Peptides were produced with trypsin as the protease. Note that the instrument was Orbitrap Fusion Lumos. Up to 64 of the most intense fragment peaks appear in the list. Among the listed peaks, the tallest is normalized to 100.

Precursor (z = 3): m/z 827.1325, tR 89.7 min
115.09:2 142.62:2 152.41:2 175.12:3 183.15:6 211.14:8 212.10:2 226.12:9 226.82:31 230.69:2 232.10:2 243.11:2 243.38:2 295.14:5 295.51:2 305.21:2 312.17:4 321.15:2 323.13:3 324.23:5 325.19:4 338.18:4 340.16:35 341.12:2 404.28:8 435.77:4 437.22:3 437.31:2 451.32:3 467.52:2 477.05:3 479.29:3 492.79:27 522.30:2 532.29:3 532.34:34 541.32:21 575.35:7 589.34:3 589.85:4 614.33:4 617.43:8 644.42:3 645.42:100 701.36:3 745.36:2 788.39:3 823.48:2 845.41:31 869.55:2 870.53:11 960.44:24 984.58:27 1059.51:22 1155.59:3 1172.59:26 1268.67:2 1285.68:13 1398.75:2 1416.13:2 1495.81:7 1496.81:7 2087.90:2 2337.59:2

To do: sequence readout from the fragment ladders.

The neutral mass calculated from the precursor m/z 827.1325 and charge 3+ is 2478.376 Da.

Stepping through the y ions from the C-terminus, beginning from water plus a proton (19.018):
y1 175.12: +156.10 = R
y2 338.18: +163.06 = Y
y4 614.33: +276.15 = a gap that could be L/I + Y
y5 701.36: +87.03 = S
y6 788.39: +87.03 = S
y7 845.41: +57.02 = G
y8 960.44: +115.03 = D
y9 1059.51: +99.07 = V
y10 1172.59: +113.08 = L/I
y11 1285.68: +113.09 = L/I
y12 1398.75: +113.07 = L/I
y13 1495.81: +97.06 = P
How far from the last y ion to MH+? 983.57 = residues not identified by this step

The b series is read from the N-terminus and starts from a proton (1.007):
b1 404.28: +403.27 = V with the terminal +304.21
b2 532.34: +128.06 = Q
b3 645.42: +113.08 = L/I
b5 870.53: +225.11 = a gap that could be P + Q
b6 984.58: +114.05 = N

What the steps support is [TMTpro]-VQL[gap 225.11]NPLLLVDGSS[gap 276.15]YR; they leave the rest open. Read L as L or I.

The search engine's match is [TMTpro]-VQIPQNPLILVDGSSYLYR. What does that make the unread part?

The gap of 225.11 is PQ, calculated 225.111.
The gap of 276.15 is YL, calculated 276.147.
Peptide mass: 2478.381 Da (calculated).

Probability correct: 99%
Labelled peaks: 175.12 is y1, 183.15 is internal IP-CO, 211.14 is internal IP, 212.10 is internal NP, 226.12 is internal PQ, 243.11 is internal QN, 305.21 is cleaved tag, 321.15 is y2-NH3, 324.23 is internal PLI, 325.19 is internal NPL, 338.18 is y2, 340.16 is internal PQN, 404.28 is b1, 437.22 is internal PQNP, 437.31 is internal PLIL, 532.34 is b2, 614.33 is y4, 617.43 is a3, 645.42 is b3, 701.36 is y5, 788.39 is y6, 845.41 is y7, 870.53 is b5, 960.44 is y8, 984.58 is b6, 1059.51 is y9, 1172.59 is y10, 1285.68 is y11, 1398.75 is y12, 1495.81 is y13, 1496.81 is y13 M+1